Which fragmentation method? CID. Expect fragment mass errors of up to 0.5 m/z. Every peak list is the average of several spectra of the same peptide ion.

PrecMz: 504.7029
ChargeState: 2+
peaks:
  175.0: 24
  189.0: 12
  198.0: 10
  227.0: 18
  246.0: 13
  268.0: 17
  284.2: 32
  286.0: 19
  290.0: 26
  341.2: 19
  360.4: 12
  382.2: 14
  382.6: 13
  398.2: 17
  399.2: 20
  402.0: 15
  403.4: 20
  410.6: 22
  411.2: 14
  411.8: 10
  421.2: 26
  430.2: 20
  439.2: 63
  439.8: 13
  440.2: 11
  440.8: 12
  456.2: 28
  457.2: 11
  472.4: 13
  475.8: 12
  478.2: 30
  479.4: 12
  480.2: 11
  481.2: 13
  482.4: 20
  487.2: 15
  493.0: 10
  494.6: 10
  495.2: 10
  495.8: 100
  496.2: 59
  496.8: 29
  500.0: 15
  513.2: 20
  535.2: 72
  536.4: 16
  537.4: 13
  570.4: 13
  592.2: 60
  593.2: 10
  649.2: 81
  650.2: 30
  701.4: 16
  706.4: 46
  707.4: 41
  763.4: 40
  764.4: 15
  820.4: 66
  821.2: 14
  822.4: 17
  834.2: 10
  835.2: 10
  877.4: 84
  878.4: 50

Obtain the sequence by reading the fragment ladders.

For the precursor at m/z 504.7029 in charge state 2+, the neutral mass is 1007.391 Da.

With water plus a proton (19.018) as the starting point, the y ladder from the C-terminus reads:
y1 175.0: +156.0 = R
y2 290.0: +115.0 = D
y3 421.2: +131.2 = M
y4 478.2: +57.0 = G
y5 535.2: +57.0 = G
y6 592.2: +57.0 = G
y7 649.2: +57.0 = G
y8 706.4: +57.2 = G
y9 763.4: +57.0 = G
y10 820.4: +57.0 = G
y11 877.4: +57.0 = G
Going from the last y ion to the whole peptide (MH+): 131.0 = M

From a start of one proton (1.007), the b ions read from the N-terminal end:
b2 189.0: +188.0 = a gap that could be G + M, or S + T
b3 246.0: +57.0 = G
b(n) 834.2: +588.2 = a gap, left open
From: last b ion; to: whole peptide (MH+ - H2O); difference: 156.2 = R

The matching sequence is MGGGGGGGGMDR, which has a calculated mass of 1007.391 Da.

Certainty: 0.99
Peak annotations: y1 (175.0), b2 (189.0), b3 (246.0), y2 (290.0), y9++ (382.2), b6-H2O (399.2), y3 (421.2), y11++ (439.2), b7-H2O (456.2), b7-H2O 13C (457.2), y4 (478.2), y4 13C (479.4), precursor-H2O++ (495.8), b8-H2O (513.2), y5 (535.2), y6 (592.2), y6 13C (593.2), y7 (649.2), y7 13C (650.2), y8 (706.4), y9 (763.4), y9 13C (764.4), y10 (820.4), b11 (834.2), y11 (877.4), y11 13C (878.4)